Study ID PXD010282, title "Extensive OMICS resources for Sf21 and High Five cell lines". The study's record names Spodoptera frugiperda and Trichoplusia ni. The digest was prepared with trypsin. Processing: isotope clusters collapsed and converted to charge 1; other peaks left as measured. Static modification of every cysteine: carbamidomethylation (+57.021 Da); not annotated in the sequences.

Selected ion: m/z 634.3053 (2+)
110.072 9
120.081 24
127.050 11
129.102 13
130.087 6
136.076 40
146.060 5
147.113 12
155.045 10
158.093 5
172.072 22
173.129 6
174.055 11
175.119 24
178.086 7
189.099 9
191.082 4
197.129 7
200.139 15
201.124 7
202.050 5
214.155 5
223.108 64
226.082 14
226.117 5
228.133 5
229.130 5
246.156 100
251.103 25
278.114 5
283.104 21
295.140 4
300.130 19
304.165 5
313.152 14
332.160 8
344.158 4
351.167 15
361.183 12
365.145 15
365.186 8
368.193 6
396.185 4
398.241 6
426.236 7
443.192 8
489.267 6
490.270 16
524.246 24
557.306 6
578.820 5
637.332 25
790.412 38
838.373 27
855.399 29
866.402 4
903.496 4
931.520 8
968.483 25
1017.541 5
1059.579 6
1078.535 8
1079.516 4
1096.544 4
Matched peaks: imm(Y) at 136.076; b2-17 at 155.045; y1-17 at 158.093; b2 at 172.072; y1 at 175.119; y2-17 at 229.130; y2 at 246.156; b3-17 at 283.104; b3 at 300.130; int(LW[Dioxidation]-28) at 304.165; int(LW[Dioxidation]) at 332.160; y3-17 at 344.158; y3 at 361.183; b4-17 at 396.185; y4 at 524.246; y5 at 637.332; y6-17 at 838.373; y6 at 855.399; y7 at 968.483; y8-18 at 1078.535; y8-17 at 1079.516; y8 at 1096.544
Best match: GNQLW[Dioxidation]IYDAR - 90%
Explained intensity: 48%
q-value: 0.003
Residues whose order the peaks leave open: G1-N2